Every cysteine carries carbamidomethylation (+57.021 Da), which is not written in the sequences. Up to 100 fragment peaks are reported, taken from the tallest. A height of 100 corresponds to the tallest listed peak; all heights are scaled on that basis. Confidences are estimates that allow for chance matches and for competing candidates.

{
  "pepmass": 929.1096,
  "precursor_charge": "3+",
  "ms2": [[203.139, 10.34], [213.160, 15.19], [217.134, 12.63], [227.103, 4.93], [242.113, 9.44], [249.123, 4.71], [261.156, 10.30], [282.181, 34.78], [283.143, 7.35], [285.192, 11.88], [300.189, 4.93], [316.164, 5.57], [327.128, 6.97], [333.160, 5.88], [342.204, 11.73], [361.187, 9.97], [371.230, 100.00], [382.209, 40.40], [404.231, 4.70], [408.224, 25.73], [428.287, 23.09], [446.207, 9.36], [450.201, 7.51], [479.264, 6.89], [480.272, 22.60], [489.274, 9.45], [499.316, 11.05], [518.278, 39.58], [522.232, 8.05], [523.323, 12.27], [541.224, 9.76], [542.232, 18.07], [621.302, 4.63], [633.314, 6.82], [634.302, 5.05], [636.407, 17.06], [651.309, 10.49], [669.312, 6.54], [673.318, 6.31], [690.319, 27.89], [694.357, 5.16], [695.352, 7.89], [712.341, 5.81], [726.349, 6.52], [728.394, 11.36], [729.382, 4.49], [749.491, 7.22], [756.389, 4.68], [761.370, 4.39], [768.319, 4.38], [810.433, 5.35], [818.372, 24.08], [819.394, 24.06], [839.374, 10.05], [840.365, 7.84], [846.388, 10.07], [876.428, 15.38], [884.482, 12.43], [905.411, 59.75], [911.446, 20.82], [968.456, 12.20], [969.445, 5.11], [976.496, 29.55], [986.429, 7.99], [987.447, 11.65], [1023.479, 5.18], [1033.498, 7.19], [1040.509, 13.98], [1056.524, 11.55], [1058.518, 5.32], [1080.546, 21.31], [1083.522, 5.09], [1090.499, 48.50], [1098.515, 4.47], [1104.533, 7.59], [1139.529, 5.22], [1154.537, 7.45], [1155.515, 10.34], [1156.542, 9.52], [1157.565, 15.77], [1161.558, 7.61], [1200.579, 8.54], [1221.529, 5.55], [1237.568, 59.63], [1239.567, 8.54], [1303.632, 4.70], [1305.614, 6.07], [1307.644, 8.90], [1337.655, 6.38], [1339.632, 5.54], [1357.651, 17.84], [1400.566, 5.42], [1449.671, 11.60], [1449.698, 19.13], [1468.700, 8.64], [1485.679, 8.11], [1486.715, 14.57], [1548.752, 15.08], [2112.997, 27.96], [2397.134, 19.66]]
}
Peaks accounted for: b3 242.11, int. PDN 327.13, int. NFV 361.19, y3 404.23, b5 446.21, y4 518.28, b7 673.32, y6 690.32, y7 761.37, y8 818.37, y9 905.41, b9 976.50, b10-NH3 1056.52, y11 1090.50, y21-H2O++ 1161.56, y12 1237.57, b13 1449.70, b14 1548.75, y19 2113.00, y22 2397.13
Rank 1: SGPFGQVFRPDNFVFGQSGAGN(deam)NWAK
Certainty: highly likely
Other contenders: SGPFGQVFRPDNFVFGQSGAGNN(deam)WAK - less likely
The fragments leave the site open.
Mods: deamidation on N22 | Molecular formula: C127H177N35O37 | Cleavages seen: 14 of 25

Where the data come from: The sample was sourced from Danio rerio. Experimental condition: material: regenerating mandible tissue. Proteins were cut into peptides with trypsin. Which instrument? Q Exactive HF. The peak lists were processed by MaxQuant, which moves fragments of known charge to their 1+ m/z.